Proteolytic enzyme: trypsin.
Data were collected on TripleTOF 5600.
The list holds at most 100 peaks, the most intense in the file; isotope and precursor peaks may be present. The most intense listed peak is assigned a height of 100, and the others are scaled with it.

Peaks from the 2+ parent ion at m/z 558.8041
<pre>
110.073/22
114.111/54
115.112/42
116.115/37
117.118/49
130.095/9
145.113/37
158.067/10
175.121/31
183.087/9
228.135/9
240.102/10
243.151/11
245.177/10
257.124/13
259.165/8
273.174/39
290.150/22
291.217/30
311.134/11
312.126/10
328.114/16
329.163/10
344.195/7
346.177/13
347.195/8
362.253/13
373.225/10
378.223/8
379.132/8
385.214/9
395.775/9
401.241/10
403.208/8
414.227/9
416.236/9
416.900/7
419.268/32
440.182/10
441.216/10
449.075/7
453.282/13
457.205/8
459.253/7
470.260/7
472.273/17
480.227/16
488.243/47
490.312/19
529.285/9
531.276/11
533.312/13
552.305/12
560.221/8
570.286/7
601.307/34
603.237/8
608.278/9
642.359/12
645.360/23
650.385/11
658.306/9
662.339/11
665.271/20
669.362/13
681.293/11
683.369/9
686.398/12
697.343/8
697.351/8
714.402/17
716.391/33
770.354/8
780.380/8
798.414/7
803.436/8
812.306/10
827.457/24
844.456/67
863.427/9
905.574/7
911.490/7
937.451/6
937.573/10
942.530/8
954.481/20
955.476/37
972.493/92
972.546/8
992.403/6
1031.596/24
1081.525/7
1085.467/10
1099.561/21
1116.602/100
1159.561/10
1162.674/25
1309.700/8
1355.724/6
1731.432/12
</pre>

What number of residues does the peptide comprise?
Residue count: 8.

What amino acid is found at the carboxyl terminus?
It is arginine (R).

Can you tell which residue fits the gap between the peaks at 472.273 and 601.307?
With a residue mass of 129.043, glutamate (E) matches the gap of 129.034.

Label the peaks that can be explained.
114.11 (tag reporter); 115.11 (tag reporter); 116.12 (tag reporter); 117.12 (tag reporter); 175.12 (y1+); 245.18 (a1+); 273.17 (b1+); 290.15 (y2+); 373.23 (a2+); 385.21 (y3-H2O+); 414.23 (y7-NH3++); 472.27 (b3+); 601.31 (b4+); 645.36 (y5+); 686.40 (a5+); 697.35 (b5-NH3+); 714.40 (b5+); 716.39 (y6+); 844.46 (y7+)

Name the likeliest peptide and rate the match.
1. [iTRAQ4plex]-QQAEILDR (99%)

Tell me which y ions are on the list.
y1, y2, y5, y6 and y7.